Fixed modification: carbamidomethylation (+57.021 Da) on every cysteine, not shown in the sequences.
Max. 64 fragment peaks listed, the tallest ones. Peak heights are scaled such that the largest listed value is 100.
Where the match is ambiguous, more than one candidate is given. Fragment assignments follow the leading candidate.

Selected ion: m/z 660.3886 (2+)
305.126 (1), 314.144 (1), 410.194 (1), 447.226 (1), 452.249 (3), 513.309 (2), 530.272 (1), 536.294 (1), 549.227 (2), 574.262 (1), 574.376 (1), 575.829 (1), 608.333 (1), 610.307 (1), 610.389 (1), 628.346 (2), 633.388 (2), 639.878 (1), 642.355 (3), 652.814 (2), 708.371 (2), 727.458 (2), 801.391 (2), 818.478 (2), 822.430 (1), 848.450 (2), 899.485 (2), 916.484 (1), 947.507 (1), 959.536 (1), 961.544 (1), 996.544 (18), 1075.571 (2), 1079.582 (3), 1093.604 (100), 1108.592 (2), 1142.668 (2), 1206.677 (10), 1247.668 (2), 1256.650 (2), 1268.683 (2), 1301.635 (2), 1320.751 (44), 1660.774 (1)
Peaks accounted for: 513.309 = y5, 642.355 = y6 +E, 899.485 = y8 +EK, 996.544 = y9 +P, 1093.604 = y10 +P, 1206.677 = y11 +L, 1075.571 = y10-H2O, 452.249 = int PPEK
Matches: {"ILPPEKEGALPR": "99%"}
Modified residues: none | Monoisotopic mass: 1318.7609 Da | Bonds covered: 6 of 11 | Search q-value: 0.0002 | Order not fixed by the main ion series: E5-K6, G8-R12

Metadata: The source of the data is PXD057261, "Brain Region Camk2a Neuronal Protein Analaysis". The analysed material came from Mus musculus. Conditions of this sample: extract: BONCAT-labelled protein enrichment (DBCO beads). The sample was digested using trypsin. The experiment used timsTOF Pro as its mass spectrometer.